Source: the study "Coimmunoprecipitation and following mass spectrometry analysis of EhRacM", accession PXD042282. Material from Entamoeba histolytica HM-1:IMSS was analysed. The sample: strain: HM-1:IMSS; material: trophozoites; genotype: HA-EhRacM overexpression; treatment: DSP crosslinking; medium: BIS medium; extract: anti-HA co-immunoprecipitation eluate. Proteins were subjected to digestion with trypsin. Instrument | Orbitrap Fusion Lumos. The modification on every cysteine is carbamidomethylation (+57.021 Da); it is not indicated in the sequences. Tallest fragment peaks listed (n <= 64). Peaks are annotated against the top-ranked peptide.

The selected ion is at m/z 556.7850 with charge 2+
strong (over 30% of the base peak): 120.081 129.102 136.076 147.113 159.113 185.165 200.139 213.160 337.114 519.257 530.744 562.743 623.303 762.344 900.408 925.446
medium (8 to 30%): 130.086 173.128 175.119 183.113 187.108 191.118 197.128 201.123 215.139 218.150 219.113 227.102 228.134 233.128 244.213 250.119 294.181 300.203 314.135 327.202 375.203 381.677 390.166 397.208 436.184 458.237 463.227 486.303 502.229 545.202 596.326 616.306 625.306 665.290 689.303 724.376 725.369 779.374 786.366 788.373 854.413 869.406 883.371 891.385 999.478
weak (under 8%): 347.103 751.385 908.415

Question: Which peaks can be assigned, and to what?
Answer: 129.102: y1-H2O, 130.086: y1-NH3, 136.076: imm. Y, 147.113: y1, 185.165: a2, 213.160: b2, 314.135: internal PES, 327.202: b3, 390.166: internal YPE, 397.208: y3, 623.303: y5, 786.366: y6, 900.408: y7, 999.478: y8

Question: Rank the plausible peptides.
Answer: IVNYPESYK - high
Apparently also in the isolation window: KFENPYEPTCADAK, charge 3, m/z 557.26; its peaks: 218.150: y2, 519.257: b4, 616.306: b5, 665.290: y6, 762.344: y7, 779.374: b6, 891.385: y8, 908.415: b7